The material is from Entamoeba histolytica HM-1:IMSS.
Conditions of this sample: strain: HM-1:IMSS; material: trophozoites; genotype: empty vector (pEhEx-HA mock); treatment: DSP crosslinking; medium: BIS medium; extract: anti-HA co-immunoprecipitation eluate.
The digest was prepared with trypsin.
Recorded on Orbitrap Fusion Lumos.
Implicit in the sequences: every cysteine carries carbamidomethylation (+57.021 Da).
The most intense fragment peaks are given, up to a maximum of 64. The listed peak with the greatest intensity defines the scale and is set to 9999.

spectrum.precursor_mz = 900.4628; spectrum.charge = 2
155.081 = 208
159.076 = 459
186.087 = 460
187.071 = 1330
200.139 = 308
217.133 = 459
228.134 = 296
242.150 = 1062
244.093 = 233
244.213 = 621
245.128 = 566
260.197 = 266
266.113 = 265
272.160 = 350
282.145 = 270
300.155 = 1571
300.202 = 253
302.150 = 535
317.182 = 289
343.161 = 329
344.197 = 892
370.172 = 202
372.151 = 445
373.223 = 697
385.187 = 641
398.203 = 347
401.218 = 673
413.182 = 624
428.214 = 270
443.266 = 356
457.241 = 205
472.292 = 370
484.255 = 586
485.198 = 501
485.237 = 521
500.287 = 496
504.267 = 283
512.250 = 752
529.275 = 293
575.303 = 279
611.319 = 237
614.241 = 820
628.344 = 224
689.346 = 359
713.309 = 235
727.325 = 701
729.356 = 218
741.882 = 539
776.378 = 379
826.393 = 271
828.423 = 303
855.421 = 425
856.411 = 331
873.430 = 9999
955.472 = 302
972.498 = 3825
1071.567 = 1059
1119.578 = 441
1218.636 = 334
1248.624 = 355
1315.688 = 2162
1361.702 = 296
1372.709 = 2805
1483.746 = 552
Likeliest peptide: DAIQGPFVVPSNADEIK [99%]
Modifications: none; Calculated mass: 1798.9101 Da; Matched intensity: 78%; Bonds covered: 13 of 16; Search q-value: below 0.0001
Marked peaks:
155.081  int GP
159.076  a_2
186.087  int QG
187.071  b_2
217.133  int PF-CO
242.150  int IQ
245.128  int PF
260.197  y_2
272.160  a_3
282.145  b_3-H2O
300.155  b_3
302.150  int GPF
344.197  int PFV
370.172  int PSNA
398.203  int VPSN
401.218  int GPFV
428.214  b_4
443.266  int PFVV
457.241  a_5
485.198  int PSNAD
485.237  b_5
504.267  y_4
575.303  y_5
614.241  int PSNADE
689.346  y_6
729.356  b_7
741.882  y_14-H2O^2
776.378  y_7
828.423  b_8
855.421  y_8-H2O
856.411  y_8-NH3
873.430  y_8
955.472  y_9-NH3
972.498  y_9
1071.567  y_10
1218.636  y_11
1315.688  y_12
1372.709  y_13
1483.746  y_14-NH3